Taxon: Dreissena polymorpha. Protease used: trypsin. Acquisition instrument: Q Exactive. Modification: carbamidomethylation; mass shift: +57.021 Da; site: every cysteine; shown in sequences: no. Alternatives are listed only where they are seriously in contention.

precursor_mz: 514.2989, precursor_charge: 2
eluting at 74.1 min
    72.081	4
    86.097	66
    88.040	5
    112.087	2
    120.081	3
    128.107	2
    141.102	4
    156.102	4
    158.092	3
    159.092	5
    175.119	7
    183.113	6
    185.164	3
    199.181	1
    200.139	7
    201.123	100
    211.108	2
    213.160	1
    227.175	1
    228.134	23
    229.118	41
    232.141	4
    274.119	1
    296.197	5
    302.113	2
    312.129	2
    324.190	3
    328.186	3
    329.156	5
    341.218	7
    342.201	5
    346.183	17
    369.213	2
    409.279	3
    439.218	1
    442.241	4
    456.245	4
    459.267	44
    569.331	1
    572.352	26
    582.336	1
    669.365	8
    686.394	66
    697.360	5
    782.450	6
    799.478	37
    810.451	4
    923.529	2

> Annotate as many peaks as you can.
86.10: L/I immonium | 88.04: a1 | 112.09: R-NH3 immonium | 158.09: y1-NH3 | 175.12: y1 | 199.18: II-CO internal | 200.14: IN-CO internal | 201.12: a2 | 211.11: b2-H2O | 227.18: II internal | 228.13: IN internal | 229.12: b2 | 232.14: y2 | 324.19: b3-H2O | 329.16: y3-NH3 | 341.22: IIN internal | 342.20: b3 | 346.18: y3 | 439.22: b4-NH3 | 442.24: y4-NH3 | 456.25: b4 | 459.27: y4 | 569.33: b5 | 572.35: y5 | 669.37: y6-NH3 | 686.39: y6 | 782.45: y7-NH3 | 799.48: y7

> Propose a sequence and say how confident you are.
DIINILNGR
Estimated confidence: 0.99
Also possible: -

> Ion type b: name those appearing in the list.
b2, b3, b4 and b5.